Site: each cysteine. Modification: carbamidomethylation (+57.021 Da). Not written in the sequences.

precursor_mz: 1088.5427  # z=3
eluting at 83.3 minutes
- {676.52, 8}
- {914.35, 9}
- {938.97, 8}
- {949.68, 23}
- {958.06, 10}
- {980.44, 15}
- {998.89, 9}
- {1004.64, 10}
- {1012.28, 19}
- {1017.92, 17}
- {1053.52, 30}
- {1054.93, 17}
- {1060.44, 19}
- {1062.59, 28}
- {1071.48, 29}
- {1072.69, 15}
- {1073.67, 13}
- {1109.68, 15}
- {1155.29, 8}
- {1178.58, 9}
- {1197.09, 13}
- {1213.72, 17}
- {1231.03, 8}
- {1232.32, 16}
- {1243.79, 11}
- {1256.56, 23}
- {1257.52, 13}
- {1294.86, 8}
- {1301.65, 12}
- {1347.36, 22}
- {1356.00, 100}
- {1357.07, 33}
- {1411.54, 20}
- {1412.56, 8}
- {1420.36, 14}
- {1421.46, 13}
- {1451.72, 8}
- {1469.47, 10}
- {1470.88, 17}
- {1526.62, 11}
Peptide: VLIVEPEGIKQEHTFSSLFCASDAEISEK (confidence 90%)
PTMs: only the fixed ones
Calculated mass: 3262.6068 Da
Precursor mass error: -0.1 ppm
Matched intensity: 40%
Cleavages seen: 9 of 28
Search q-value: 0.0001
Fragment assignments: 676.52 -> y6+, 949.68 -> y9+, 1109.68 -> y10+, 1256.56 -> y11+, 1356.00 -> y24++, 1420.36 -> y25++, 980.44 -> y26+++, 1526.62 -> y27++, 1004.64 -> b18++, 1294.86 -> b23++, 1451.72 -> b26++, 1411.54 -> y25-H2O++, 938.97 -> b17-H2O++, 1257.52 -> y11+ isotope

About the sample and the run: Proteolysis was carried out with trypsin. Fragment tolerance: 0.5 m/z.